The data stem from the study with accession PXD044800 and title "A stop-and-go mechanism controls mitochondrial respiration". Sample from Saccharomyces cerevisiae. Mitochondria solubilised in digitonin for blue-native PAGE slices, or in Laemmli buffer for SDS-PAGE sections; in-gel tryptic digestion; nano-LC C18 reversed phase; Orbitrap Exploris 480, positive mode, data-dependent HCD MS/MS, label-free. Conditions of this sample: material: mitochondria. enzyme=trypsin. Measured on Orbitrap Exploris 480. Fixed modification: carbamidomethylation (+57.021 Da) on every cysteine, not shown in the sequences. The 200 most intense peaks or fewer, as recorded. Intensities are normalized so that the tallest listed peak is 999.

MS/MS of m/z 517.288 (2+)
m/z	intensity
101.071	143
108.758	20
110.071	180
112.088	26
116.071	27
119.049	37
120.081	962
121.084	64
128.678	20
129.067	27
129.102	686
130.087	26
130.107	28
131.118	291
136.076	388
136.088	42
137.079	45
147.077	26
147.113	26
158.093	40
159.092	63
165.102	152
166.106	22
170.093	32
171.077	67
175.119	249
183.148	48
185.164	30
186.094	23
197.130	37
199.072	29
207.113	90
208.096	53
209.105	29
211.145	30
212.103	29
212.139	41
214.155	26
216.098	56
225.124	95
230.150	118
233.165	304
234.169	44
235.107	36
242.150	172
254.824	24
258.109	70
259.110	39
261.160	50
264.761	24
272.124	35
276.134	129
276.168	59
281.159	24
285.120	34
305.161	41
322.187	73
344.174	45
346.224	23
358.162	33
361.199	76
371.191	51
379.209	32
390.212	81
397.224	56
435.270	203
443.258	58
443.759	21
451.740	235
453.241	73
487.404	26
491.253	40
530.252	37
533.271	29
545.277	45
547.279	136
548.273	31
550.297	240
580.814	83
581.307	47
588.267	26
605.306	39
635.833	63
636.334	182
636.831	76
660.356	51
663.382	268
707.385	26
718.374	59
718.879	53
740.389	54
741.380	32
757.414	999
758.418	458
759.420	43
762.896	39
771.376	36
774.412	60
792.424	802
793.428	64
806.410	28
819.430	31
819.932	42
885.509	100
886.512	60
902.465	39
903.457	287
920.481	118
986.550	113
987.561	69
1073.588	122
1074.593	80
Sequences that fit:
1. LQEIDLFR | 99%
PTMs: none
Matched intensity: 37%
Cleavages seen: 7 of 7
Source protein: Altered inheritance of mitochondria protein 39, mitochondrial (AIM39, Q08223)
Location: 368-375
Organism: Saccharomyces cerevisiae
Precursor neutral mass: 1032.561 Da
Residues whose order the peaks leave open: none
Fragment matches: 101.071 -> imm Q; 112.088 -> imm R-NH3; 120.081 -> imm F; 121.084 -> imm F+i; 158.093 -> y1-NH3; 175.119 -> y1; 214.155 -> a2; 225.124 -> b2-NH3; 242.150 -> b2; 305.161 -> y2-NH3; 322.187 -> y2; 358.162 -> EID internal; 371.191 -> b3; 435.270 -> y3; 451.740 -> y7-H2O(2+); 533.271 -> y4-NH3; 550.297 -> y4; 663.382 -> y5; 774.412 -> y6-H2O; 792.424 -> y6; 793.428 -> y6+i; 902.465 -> y7-H2O; 903.457 -> y7-NH3; 920.481 -> y7
Further peaks fit a co-eluting peptide: IFQSSTKPLWWR (3+), giving 261.160 -> b2; 361.199 -> y2; 547.279 -> y3; 660.356 -> y4; 757.414 -> y5; 885.509 -> y6; 986.550 -> y7; 1073.588 -> y8